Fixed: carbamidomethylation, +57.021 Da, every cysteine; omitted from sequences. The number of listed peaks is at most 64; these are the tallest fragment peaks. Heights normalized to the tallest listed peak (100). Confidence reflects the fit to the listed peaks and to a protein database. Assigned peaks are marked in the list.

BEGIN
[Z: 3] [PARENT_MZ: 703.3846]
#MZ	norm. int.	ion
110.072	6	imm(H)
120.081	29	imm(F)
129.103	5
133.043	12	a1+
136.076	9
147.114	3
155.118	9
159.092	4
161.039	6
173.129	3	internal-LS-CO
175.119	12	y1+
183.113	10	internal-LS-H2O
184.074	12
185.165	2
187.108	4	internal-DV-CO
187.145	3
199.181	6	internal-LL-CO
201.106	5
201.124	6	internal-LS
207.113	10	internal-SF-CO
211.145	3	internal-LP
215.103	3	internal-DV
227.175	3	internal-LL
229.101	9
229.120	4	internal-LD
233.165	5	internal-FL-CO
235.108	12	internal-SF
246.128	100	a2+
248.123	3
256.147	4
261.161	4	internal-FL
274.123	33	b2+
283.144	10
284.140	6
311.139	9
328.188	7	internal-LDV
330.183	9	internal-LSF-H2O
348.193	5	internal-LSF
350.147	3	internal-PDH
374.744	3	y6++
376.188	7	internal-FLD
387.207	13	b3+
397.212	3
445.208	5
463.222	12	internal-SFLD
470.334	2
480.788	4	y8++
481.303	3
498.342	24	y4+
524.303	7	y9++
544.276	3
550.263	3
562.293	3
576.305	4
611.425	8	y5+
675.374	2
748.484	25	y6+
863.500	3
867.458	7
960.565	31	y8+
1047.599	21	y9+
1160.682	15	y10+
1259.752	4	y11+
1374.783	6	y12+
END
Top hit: CLLSFLDVLSPDHLPIIR
Match probability: 0.90
Modified residues: only the fixed ones; Elemental formula: C97H158N24O26S; Theoretical neutral mass: 2107.1500 Da; Precursor mass error: -8.5 ppm; Share of listed intensity explained: 77%; Measured neutral mass: 2107.132 Da; Residues whose order the peaks leave open: C1-L2, S4-L6, P11-D12, P15-I17

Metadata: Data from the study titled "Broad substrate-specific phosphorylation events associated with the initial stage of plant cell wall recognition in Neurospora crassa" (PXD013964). The analysed material came from Neurospora crassa. The study asks how Neurospora crassa changes protein phosphorylation in the first minutes after sensing plant cell wall-related sugars. Sucrose-grown wild-type mycelium was starved briefly, then shifted for 2 min to D-galacturonic acid plus L-rhamnose, D-glucose, D-xylose, cellobiose or glucomannodextrins, or kept for 1 h without carbon, with 4 biological replicates. Global proteome and IMAC-enriched phosphoproteome were measured label-free. Sample conditions: strain: FGSC 2489; genotype: wild type; medium: Vogel's salts, pre-grown on 2% sucrose; treatment: cellobiose; dose: 0.5%; time: 2 minute. The digestion used trypsin. Acquisition was done on Q Exactive.